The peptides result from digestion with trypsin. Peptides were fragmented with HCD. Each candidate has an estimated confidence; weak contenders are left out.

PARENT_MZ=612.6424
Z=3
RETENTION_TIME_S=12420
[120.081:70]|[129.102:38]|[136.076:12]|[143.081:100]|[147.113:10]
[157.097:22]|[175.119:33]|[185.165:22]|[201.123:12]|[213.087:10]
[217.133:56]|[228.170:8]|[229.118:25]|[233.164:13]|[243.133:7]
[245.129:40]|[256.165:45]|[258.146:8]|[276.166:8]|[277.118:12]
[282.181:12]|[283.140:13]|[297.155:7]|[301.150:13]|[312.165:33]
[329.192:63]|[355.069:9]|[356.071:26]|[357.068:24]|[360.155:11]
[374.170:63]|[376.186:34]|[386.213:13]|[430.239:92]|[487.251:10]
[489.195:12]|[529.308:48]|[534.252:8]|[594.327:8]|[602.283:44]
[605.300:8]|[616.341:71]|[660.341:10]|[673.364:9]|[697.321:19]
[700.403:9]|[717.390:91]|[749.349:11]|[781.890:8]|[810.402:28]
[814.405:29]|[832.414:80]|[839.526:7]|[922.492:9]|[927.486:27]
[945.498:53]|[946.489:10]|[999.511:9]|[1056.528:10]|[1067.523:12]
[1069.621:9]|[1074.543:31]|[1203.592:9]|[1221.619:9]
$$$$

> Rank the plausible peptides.
[Carbamyl]-VLFDPFELDTSVTPGR [confident]

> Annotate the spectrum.
imm(F) = 120.081, b1 = 143.081, y1 = 175.119, int. VT = 201.123, int. DP = 213.087, int. PF-CO = 217.133, a2 = 228.170, int. LD = 229.118, int. EL = 243.133, int. PF = 245.129, b2 = 256.165, int. FE = 277.118, y3-NH3 = 312.165, y3 = 329.192, int. FDP = 360.155, int. PFE = 374.170, int. LFD = 376.186, y4 = 430.239, int. PFEL = 487.251, int. DPFE = 489.195, y5 = 529.308, int. PFELD = 602.283, y6 = 616.341, y7 = 717.390, y8-H2O = 814.405, y8 = 832.414, y9-H2O = 927.486, y9 = 945.498, y10-H2O = 1056.528, y10 = 1074.543, y11-H2O = 1203.592, y11 = 1221.619

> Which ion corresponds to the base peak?
The peak at m/z 143.081 is b1: the first residue (V), charge 1+.